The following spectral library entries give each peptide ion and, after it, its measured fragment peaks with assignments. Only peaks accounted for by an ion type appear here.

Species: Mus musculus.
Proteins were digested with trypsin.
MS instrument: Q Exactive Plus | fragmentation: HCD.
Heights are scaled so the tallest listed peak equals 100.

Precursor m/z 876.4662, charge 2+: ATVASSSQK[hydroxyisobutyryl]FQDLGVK
```
101.071 = 6% = immonium Q
120.081 = 7% = immonium F
129.102 = 11% = y1-H2O
130.086 = 11% = y1-NH3
143.118 = 5% = internal-VA-CO
145.097 = 16% = a2
147.113 = 21% = y1
155.082 = 18% = b2-H2O
159.076 = 9% = internal-AS
171.113 = 8% = internal-VA
173.092 = 32% = b2
173.129 = 10% = internal-TV-CO
201.123 = 11% = internal-TV
244.092 = 6% = internal-QD
246.182 = 7% = y2
254.151 = 100% = b3-H2O
258.145 = 8% = internal-VAS
272.161 = 27% = b3
286.140 = 6% = internal-DLG
303.203 = 30% = y3
343.198 = 20% = b4
362.208 = 5% = internal-K[hydroxyisobutyryl]F
390.162 = 5% = internal-SSSQ
391.162 = 8% = internal-FQD
412.221 = 10% = b5-H2O
416.287 = 31% = y4
430.230 = 10% = b5
490.268 = 7% = internal-QK[hydroxyisobutyryl]F
499.255 = 7% = b6-H2O
517.266 = 6% = b6
531.315 = 24% = y5
604.293 = 8% = b7
605.295 = 11% = internal-K[hydroxyisobutyryl]FQD
642.350 = 6% = y6-NH3
659.377 = 23% = y6
806.447 = 51% = y7
1020.572 = 28% = y8
1131.600 = 11% = y9-NH3
1148.629 = 9% = y9
1235.661 = 19% = y10
1322.701 = 22% = y11
1409.730 = 31% = y12
1480.757 = 14% = y13
```
Confidence in the match: strong, 90%

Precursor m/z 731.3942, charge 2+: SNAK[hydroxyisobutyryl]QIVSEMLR
```
158.093 = 2% = y1-NH3
175.119 = 21% = y1
185.057 = 6% = b2-NH3
185.165 = 13% = internal-IV-CO
202.083 = 45% = b2
213.160 = 6% = internal-IV
214.157 = 4% = internal-QI-CO
217.082 = 3% = internal-SE
242.151 = 4% = internal-QI
256.094 = 6% = b3-NH3
271.176 = 4% = y2-NH3
273.120 = 20% = b3
286.177 = 12% = internal-AK[hydroxyisobutyryl]
288.204 = 4% = y2
343.198 = 12% = internal-K[hydroxyisobutyryl]Q
348.123 = 3% = internal-SEM
400.221 = 4% = internal-NAK[hydroxyisobutyryl]
402.218 = 4% = y3-NH3
414.238 = 7% = b7++
419.245 = 15% = y3
456.284 = 3% = internal-K[hydroxyisobutyryl]QI
459.258 = 3% = a4
469.243 = 3% = b4-H2O
470.229 = 4% = b4-NH3
487.253 = 9% = b4
548.286 = 6% = y4
598.284 = 3% = b5-NH3
615.313 = 3% = b5
618.294 = 2% = y5-NH3
635.320 = 46% = y5
734.389 = 71% = y6
847.473 = 73% = y7
957.513 = 10% = y8-H2O
958.508 = 23% = y8-NH3
975.533 = 100% = y8
1171.656 = 2% = y9-H2O
1189.664 = 25% = y9
1260.706 = 14% = y10
```
Confidence in the match: strong, 90%

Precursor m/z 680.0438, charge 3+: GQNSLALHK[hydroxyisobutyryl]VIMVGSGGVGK
```
110.072 = 28% = immonium H
129.102 = 19% = y1-H2O
169.061 = 58% = b2-NH3
186.088 = 76% = b2
186.124 = 12% = y2-H2O
202.083 = 12% = internal-NS
204.135 = 55% = y2
259.105 = 10% = internal-GSGG
283.103 = 9% = b3-NH3
300.131 = 12% = b3
303.204 = 18% = y3
315.169 = 13% = internal-NSL
322.190 = 15% = internal-ALH
352.199 = 12% = internal-HK[hydroxyisobutyryl]
360.227 = 18% = y4
386.206 = 10% = internal-NSLA
417.248 = 18% = y5
465.282 = 11% = internal-LHK[hydroxyisobutyryl]
504.281 = 24% = y6
536.322 = 10% = internal-ALHK[hydroxyisobutyryl]
561.302 = 100% = y7
564.352 = 12% = internal-LHK[hydroxyisobutyryl]V
660.371 = 54% = y8
677.884 = 26% = y13++
791.411 = 68% = y9
869.996 = 12% = y17++
904.495 = 57% = y10
918.520 = 11% = y18-NH3++
927.027 = 12% = y18++
1003.566 = 29% = y11
1035.575 = 14% = b9
1134.628 = 20% = b10
1217.696 = 29% = y12
1354.763 = 14% = y13
```
Confidence in the match: strong, 90%

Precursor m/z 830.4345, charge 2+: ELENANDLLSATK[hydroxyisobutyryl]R
```
102.055 = 21% = a1
158.092 = 5% = y1-NH3
175.120 = 31% = y1
186.088 = 8% = internal-NA
215.139 = 62% = a2
225.124 = 27% = b2-H2O
226.082 = 16% = internal-EN-H2O
230.076 = 5% = internal-ND
243.134 = 26% = b2
244.093 = 18% = internal-EN
297.121 = 7% = internal-ENA-H2O
301.117 = 5% = internal-AND
315.132 = 8% = internal-ENA
316.187 = 5% = internal-TK[hydroxyisobutyryl]
354.168 = 8% = b3-H2O
372.225 = 5% = y2-NH3
389.252 = 10% = y2
415.158 = 6% = internal-NAND
468.213 = 8% = b4-H2O
469.196 = 7% = b4-NH3
473.277 = 7% = y3-NH3
490.301 = 21% = y3
539.251 = 18% = b5-H2O
561.339 = 23% = y4
648.370 = 100% = y5
761.455 = 81% = y6
768.323 = 7% = b7-H2O
874.543 = 54% = y7
989.566 = 45% = y8
995.483 = 5% = b9-NH3
1086.590 = 9% = y9-NH3
1103.606 = 70% = y9
1157.631 = 5% = y10-NH3
1174.650 = 34% = y10
1288.687 = 32% = y11
1399.738 = 5% = y12-H2O
```
Confidence in the match: strong, 90%